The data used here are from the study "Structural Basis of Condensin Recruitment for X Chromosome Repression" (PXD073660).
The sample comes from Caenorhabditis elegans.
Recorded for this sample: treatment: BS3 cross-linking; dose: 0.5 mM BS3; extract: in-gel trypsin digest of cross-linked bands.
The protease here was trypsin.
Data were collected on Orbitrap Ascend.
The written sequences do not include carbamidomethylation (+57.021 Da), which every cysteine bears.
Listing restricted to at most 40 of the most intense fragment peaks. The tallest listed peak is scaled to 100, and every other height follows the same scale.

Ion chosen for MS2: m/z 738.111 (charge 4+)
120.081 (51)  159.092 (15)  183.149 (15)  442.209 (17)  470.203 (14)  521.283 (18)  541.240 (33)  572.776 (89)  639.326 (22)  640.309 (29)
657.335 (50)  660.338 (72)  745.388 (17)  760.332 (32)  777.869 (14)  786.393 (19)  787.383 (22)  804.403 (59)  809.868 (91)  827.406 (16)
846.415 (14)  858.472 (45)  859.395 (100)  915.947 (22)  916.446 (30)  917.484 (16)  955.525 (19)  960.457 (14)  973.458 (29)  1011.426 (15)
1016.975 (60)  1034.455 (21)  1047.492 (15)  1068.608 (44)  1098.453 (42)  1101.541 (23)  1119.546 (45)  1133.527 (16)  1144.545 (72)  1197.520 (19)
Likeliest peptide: QPNFAVFLSDIVVNAHVSGECETM[Oxidation]LR (fairly confident)
Chemical formula: C128H201N35O41S2
Species: Caenorhabditis elegans
Observed mass: 2948.415 Da
Order not fixed by the main ion series: Q1-V6, N14-H16, G19-R26
Identified fragments: Imm-F at 120.081, b4-NH3+ at 470.203, b5-NH3+ at 541.240, b6-H2O+ at 639.326, b6-NH3+ at 640.309, b6+ at 657.335, y13++ at 760.332, y14-CH4SO++ at 777.869, b7-H2O+ at 786.393, b7-NH3+ at 787.383, b7+ at 804.403, y14++ at 809.868, y15-CH4SO++ at 827.406, y15++ at 859.395, y16++ at 915.947, y16++ iso1 at 916.446, b8+ at 917.484, y17++ at 973.458, y8+ at 1011.426, y18++ at 1016.975, y9-CH4SO+ at 1034.455, y9+ at 1098.453, b10-H2O+ at 1101.541, b10+ at 1119.546, y10-CH4SO+ at 1133.527, y10+ at 1197.520
Likely also present: GLGFLQEIPIPSNWPVDAMK (3+, m/z 738.05): y6+ at 660.338, b7+ at 745.388, y7+ at 846.415, b8+ at 858.472, b9+ at 955.525, y8+ at 960.457, y9+ at 1047.492, b10+ at 1068.608, y10+ at 1144.545